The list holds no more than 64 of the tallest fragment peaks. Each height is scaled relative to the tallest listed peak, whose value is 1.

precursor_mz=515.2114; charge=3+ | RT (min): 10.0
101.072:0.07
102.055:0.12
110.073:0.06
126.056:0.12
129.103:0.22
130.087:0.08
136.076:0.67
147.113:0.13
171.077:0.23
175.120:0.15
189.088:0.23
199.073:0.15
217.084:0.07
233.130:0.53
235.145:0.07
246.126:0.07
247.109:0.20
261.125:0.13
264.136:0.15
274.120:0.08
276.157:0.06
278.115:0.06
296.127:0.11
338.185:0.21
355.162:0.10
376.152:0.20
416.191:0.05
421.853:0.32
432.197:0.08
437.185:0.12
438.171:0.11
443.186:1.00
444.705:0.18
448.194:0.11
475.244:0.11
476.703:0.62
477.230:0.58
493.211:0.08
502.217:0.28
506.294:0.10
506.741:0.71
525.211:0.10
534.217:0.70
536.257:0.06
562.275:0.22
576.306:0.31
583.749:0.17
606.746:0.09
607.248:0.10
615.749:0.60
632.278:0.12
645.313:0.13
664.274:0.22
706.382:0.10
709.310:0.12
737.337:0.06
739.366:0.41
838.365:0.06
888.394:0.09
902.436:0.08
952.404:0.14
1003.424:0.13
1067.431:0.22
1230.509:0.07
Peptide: ESPYDGGEM[+15.9949]SHYR - 99%
Modifications: oxidation on M9; Calculated monoisotopic mass: 1542.6045 Da; Cleavages seen: 11 of 12; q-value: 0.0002; Protein match: NADH:ubiquinone oxidoreductase (C3Y92_00840, A0A4V0YQC9); Residues: 127-139; Neutral mass: 1542.612 Da; Residues whose order the peaks leave open: E1-S2
Marked peaks:
443.186  y11^3
534.217  y9^2
136.076  imm. Y
476.703  y8^2
615.749  y10^2
502.217  y9-CH4SO^2
189.088  a2
1067.431  y9
664.274  y11^2
562.275  y4
338.185  y2
376.152  int PYD
444.705  y8-CH4SO^2
583.749  y10-CH4SO^2
199.073  b2-H2O
175.120  y1
952.404  y8
645.313  y5-CH4SO
1003.424  y9-CH4SO
102.055  a1
709.310  y5
632.278  y11-CH4SO^2
296.127  b3-H2O
448.194  y7^2
475.244  y3
355.162  y5^2
525.211  y9-H2O^2
607.248  y10-H2O^2 13C
606.746  y10-H2O^2
217.084  b2
1230.509  y10
838.365  y6
110.073  imm. H
416.191  y7-CH4SO^2
Another precursor seems to contribute: QYYVSNEK (2+), giving y1 147.113, y2 276.157, y4 477.230, y5 576.306, y6 739.366, y7 902.436

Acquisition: Conditions of this sample: material: cells; genotype: wild type; treatment: electron donor: ethanol; dose: 20 mM; medium: sulfate basal medium with cobalt and vitamin B12; time: mid-exponential phase. Proteins were digested with trypsin. Instrument: Orbitrap Exploris 480; fragmentation: HCD.